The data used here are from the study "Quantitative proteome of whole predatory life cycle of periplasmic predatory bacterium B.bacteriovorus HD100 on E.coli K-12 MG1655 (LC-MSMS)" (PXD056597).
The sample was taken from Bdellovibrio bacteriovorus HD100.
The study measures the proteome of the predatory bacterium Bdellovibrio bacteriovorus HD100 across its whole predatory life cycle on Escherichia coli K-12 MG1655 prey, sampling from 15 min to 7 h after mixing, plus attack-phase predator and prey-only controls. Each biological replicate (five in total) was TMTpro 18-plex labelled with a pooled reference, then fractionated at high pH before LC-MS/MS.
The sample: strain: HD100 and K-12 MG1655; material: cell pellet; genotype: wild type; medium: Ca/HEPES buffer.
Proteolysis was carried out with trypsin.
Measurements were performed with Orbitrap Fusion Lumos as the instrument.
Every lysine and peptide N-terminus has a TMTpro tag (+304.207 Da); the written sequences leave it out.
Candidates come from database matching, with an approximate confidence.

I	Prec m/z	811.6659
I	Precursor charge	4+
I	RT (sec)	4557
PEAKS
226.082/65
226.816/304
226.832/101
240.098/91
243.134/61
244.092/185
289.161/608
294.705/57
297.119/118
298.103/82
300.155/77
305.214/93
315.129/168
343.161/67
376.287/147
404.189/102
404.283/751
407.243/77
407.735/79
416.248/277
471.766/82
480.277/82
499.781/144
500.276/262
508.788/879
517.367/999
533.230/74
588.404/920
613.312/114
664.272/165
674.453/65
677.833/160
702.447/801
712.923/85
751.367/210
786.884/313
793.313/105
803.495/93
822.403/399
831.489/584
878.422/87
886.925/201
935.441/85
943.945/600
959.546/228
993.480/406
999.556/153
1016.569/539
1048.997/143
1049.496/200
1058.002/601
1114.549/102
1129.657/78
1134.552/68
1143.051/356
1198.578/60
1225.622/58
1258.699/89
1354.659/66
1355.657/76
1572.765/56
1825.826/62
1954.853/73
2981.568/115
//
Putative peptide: VIANEQGIEVNEAAFEKEMEDNR - firm
Calculated mass: 3242.6375 Da; Precursor mass error: -0.9 ppm; Backbone bonds with an ion: 21 of 22; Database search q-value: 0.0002; Protein match: Alanine--tRNA ligase (alaS, P61698); Protein positions: 418-440; Precursor neutral mass: 3242.634 Da; Order not fixed by the main ion series: N22-R23
Assignments: 289.161 y2, 404.189 y3, 533.230 y4, 664.272 y5, 793.313 y6, 1225.622 y7, 613.312 y7^2+, 1354.659 y8, 677.833 y8^2+, 751.367 y9^2+, 1572.765 y10, 786.884 y10^2+, 822.403 y11^2+, 886.925 y12^2+, 943.945 y13^2+, 993.480 y14^2+, 1058.002 y15^2+, 1114.549 y16^2+, 1143.051 y17^2+, 404.283 b1, 517.367 b2, 588.404 b3, 702.447 b4, 831.489 b5, 959.546 b6, 1016.569 b7, 1129.657 b8, 1258.699 b9, 935.441 y13-NH3^2+, 1048.997 y15-H2O^2+, 1049.496 y15-NH3^2+, 1134.552 y17-NH3^2+, 1198.578 y18-NH3^2+, 376.287 a1, 674.453 a4, 803.495 a5, 226.082 internal NE-H2O, 243.134 internal IE, 244.092 internal NE, 297.119 internal ANE-H2O, 300.155 internal GIE, 315.129 internal ANE, 343.161 internal EVN, 305.214 whole tag, 1355.657 y8 isotope